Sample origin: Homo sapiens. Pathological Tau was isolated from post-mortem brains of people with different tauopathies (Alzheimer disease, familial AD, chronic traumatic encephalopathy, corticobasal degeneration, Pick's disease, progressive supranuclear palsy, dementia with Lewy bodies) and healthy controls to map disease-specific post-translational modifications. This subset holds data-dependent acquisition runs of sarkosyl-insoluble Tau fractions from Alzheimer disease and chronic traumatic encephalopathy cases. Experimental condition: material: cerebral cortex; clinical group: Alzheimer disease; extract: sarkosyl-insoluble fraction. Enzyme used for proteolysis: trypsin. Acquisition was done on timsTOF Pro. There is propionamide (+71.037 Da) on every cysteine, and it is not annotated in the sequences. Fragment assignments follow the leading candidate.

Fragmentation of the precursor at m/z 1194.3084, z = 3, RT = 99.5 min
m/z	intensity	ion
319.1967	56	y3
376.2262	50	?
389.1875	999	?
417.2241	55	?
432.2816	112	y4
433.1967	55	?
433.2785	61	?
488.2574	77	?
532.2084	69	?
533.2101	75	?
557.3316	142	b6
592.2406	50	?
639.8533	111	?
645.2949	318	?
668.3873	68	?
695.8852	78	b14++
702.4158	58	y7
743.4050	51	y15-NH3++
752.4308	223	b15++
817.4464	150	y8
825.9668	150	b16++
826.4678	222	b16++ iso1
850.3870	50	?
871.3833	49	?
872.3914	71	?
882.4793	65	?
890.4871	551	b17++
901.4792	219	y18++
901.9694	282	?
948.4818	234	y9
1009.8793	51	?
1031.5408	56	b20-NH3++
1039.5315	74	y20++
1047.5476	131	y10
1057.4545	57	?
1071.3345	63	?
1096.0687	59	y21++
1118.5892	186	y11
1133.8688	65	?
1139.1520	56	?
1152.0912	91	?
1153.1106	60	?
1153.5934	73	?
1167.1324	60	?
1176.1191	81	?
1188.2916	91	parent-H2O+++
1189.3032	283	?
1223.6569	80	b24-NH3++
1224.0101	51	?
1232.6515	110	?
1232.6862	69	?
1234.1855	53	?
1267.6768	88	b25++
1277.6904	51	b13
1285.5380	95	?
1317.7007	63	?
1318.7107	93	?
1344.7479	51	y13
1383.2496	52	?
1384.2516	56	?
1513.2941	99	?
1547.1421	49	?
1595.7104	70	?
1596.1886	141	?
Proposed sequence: GITSVVPSHQATVLLFEPSN[Deamidated]GTLLAVMDGNVITAK
ID confidence: moderate
Neutral mass: 3579.903 Da